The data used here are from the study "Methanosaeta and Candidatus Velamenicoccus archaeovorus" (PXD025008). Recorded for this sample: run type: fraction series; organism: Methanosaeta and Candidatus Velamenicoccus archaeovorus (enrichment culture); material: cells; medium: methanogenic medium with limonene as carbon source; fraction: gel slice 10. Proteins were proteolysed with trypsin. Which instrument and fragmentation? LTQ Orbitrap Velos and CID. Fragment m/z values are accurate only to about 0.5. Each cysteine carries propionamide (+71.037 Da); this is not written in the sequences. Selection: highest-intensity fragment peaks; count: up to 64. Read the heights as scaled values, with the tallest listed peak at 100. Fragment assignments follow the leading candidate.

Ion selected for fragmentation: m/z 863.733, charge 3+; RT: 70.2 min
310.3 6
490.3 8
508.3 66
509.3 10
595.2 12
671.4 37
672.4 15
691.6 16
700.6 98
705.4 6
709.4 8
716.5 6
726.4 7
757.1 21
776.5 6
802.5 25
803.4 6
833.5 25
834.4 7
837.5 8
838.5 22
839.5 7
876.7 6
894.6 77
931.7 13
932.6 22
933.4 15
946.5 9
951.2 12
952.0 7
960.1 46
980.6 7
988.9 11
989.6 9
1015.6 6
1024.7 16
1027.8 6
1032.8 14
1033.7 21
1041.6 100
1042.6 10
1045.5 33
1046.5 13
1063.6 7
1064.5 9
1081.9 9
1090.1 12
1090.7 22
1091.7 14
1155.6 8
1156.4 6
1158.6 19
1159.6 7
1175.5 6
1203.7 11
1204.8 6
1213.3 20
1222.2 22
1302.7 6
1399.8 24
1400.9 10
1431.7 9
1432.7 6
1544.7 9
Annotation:
- 310.3: y2+
- 490.3: y4-H2O+
- 508.3: y4+
- 509.3: y4+ iso1
- 671.4: y5+
- 672.4: y5+ iso1
- 716.5: b13++
- 726.4: b7+
- 802.5: y6+
- 803.4: y6+ iso1
- 837.5: b8-H2O+
- 838.5: b8-NH3+
- 894.6: b16++
- 932.6: y15++
- 951.2: b17-H2O++
- 960.1: b17++
- 988.9: y16++
- 1015.6: y17-H2O++
- 1024.7: y17++
- 1032.8: b18-H2O++
- 1041.6: b18++ or b10+
- 1045.5: y8+
- 1046.5: y8+ iso1
- 1081.9: y18++
- 1090.1: b19++
- 1155.6: b11+
- 1156.4: b11+ iso1
- 1158.6: y9+
- 1159.6: y9+ iso1
- 1213.3: b21-H2O++
- 1222.2: b21++
- 1302.7: b12+
- 1431.7: b13+
- 1432.7: b13+ iso1
- 1544.7: b14+
Potential peptides:
- ENLANALEGENFEINEMYPTYK - 99%
Mods: none | Precursor neutral mass: 2588.177 Da